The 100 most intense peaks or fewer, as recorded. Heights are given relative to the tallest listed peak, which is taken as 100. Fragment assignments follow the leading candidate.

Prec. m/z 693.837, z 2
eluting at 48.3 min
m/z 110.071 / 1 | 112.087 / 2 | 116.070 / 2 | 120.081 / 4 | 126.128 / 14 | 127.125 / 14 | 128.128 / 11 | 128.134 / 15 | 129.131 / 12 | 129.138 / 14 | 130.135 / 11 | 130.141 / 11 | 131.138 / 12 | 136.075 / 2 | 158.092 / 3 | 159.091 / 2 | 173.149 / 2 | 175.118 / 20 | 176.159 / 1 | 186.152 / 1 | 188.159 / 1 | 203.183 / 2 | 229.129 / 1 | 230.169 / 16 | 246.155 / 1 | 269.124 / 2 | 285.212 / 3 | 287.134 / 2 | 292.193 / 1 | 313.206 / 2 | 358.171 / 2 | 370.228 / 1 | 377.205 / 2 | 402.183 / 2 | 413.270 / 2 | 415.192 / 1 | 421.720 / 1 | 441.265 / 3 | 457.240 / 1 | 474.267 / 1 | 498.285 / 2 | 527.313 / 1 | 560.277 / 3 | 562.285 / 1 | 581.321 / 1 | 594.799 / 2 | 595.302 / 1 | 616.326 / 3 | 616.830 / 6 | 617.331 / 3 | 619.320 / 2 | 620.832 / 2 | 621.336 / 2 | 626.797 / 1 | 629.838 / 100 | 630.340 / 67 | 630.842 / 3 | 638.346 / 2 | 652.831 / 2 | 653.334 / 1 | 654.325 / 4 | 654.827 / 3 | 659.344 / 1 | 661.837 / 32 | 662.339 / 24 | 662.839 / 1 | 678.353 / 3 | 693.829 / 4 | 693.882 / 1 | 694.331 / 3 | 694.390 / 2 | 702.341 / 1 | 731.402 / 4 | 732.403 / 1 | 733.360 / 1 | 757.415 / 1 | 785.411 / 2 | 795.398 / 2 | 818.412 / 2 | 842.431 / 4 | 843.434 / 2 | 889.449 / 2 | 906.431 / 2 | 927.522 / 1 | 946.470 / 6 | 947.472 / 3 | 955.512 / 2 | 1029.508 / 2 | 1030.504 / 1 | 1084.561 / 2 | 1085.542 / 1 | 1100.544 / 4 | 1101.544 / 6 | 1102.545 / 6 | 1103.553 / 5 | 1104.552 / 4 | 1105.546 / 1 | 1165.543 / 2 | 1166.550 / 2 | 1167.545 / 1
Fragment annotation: 661.837 prec-CH4SO^2, 662.339 prec-CH4SO^2 isotope, 175.118 y1, 230.169 whole tag, 128.134 reporter ion, 129.138 reporter ion, 127.125 reporter ion, 126.128 reporter ion, 131.138 reporter ion, 129.131 reporter ion, 128.128 reporter ion, 130.135 reporter ion, 130.141 reporter ion, 946.470 y10-CH4SO, 120.081 imm(F), 678.353 y6, 158.092 y1-NH3, 441.265 b3-CH4SO, 947.472 y10-CH4SO isotope, 287.134 y2-NH3, 906.431 b8-CH4SO, 621.336 y5, 818.412 y8-CH4SO, 889.449 y9-CH4SO, 377.205 b1, 498.285 b4-CH4SO, 112.087 imm(R-NH3), 370.228 b2-CH4SO, 702.341 b6-CH4SO, 457.240 y4-NH3, 562.285 b4, 662.839 prec-CH4SO^2 2nd isotope, 474.267 y4
Hits:
1. (+229.16)-M(+15.99)GAGM(+15.99)GFGLER, probability 0.90
Modifications: a TMT 6/10/11-plex tag on the N-terminus, oxidation on M1 and oxidation on M5; Molecular formula: C55[13C]4H96N15[15N]O18S2; Matched intensity: 45%; Protein match: Heterogeneous nuclear ribonucleoprotein M (Hnrnpm, Q9D0E1); Protein's organism: Mus musculus

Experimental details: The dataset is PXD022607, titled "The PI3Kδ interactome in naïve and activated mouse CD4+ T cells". Sample organism: Mus musculus. Sample conditions: material: CD4+ T cell blasts; extract: streptavidin affinity purification; mixed: p110δ-AviTag vs control pull-down, unstimulated vs TCR-stimulated. The digesting enzyme was trypsin. Which instrument and fragmentation? Q Exactive Plus and HCD.